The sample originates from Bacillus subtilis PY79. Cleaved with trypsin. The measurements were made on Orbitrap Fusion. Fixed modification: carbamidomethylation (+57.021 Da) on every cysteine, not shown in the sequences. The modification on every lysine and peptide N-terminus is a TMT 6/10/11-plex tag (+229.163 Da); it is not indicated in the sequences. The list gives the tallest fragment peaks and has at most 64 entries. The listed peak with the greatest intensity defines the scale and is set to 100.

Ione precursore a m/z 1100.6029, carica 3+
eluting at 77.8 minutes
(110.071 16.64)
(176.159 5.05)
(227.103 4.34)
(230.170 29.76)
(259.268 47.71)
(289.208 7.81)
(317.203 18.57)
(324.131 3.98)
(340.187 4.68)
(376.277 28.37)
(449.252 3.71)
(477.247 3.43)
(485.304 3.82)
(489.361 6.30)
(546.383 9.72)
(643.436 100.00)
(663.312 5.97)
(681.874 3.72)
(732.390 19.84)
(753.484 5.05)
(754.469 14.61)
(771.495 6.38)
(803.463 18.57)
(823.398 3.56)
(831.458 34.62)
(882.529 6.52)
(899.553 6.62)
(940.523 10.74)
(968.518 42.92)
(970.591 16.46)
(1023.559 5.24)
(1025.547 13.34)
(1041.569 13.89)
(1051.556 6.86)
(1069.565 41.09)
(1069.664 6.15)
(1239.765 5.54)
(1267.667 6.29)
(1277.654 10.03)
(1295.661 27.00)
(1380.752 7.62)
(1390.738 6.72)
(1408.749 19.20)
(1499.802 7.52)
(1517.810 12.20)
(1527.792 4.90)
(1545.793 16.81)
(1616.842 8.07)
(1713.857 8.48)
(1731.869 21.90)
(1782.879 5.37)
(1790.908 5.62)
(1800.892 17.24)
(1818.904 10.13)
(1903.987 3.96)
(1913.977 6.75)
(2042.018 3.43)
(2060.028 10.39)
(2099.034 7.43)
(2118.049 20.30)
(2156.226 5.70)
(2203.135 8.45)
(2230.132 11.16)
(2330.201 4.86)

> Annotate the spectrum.
Imm-H	110.071
internal PE	227.103
cleaved tag	230.170
a1	289.208
b1	317.203
internal HAD	324.131
internal PEL	340.187
y1	376.277
internal PELH	477.247
y2	489.361
y3	546.383
y4	643.436
internal PELHAD	663.312
b6	732.390
y5-NH3	754.469
y5	771.495
a7	803.463
b7	831.458
y6-NH3	882.529
y6	899.553
a8	940.523
b8	968.518
y7	970.591
a9	1041.569
b9-H2O	1051.556
b9	1069.565
y8	1069.664
y10	1239.765
a11	1267.667
b11-H2O	1277.654
b11	1295.661
a12	1380.752
b12-H2O	1390.738
b12	1408.749
a13	1517.810
b13-H2O	1527.792
b13	1545.793
b14	1616.842
b15-H2O	1713.857
b15	1731.869
a16	1790.908
b16-H2O	1800.892
b16	1818.904
b17-H2O	1913.977
b19	2118.049
b21	2330.201

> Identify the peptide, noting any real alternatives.
1. SPFGGGVHTPELHADSLEGLVAQQPGIK: confident, 99%

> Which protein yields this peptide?
Pyruvate dehydrogenase E1 component subunit beta (pdhB, P21882), residues 117 to 144.

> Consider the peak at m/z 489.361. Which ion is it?
The signal at m/z 489.361 is annotated y2: the last 2 residues (IK), charge 1+.

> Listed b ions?
b1, b6, b7, b8, b9, b11, b12, b13, b14, b15, b16, b19 and b21.

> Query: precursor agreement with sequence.
Theoretical m/z = 1100.5978, thus error = +4.6 ppm.